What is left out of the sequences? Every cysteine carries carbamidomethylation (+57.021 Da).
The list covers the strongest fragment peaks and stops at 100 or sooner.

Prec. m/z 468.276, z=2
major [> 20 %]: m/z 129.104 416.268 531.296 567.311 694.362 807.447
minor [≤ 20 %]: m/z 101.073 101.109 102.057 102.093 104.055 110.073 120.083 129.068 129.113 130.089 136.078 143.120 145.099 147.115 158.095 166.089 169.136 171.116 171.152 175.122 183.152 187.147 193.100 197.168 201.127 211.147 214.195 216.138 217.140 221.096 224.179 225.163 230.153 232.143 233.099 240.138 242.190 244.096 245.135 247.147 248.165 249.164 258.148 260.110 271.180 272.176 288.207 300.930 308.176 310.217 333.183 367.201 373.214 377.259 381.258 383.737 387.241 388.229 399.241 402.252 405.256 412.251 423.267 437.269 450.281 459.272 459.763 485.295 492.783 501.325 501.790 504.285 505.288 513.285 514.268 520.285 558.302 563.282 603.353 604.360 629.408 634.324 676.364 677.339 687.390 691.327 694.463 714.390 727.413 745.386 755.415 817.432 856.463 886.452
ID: KLYN[Deamidated]GALR (firm, 99%)
Modified residues: deamidation on N4
Matched intensity: 46%
Backbone bonds with an ion: 6 of 7
Observed mass: 934.537 Da
Identified fragments:
ion	m/z
int. GA-CO	101.073
a1	101.109
int. GA	129.068
imm. Y	136.078
y1-NH3	158.095
y1	175.122
a2	214.195
b2-H2O	224.179
b2-NH3	225.163
b2	242.190
int. N[Deamidated]GA	244.096
y2-NH3	271.180
y2	288.207
a3	377.259
b3-H2O	387.241
b3-NH3	388.229
y4-NH3	399.241
b3	405.256
y4	416.268
precursor-H2O^2	459.272
precursor-NH3^2	459.763
y5-NH3	514.268
b4	520.285
y5	531.296
y6-NH3	677.339
y6	694.362
y7	807.447

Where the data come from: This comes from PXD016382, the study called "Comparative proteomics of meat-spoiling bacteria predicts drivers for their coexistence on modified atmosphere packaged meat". Recorded for this sample: material: bacterial cells; medium: meat simulation medium; time: exponential growth phase. Protease for the digest: trypsin. Instrument = Q Exactive HF-X; fragmentation = HCD.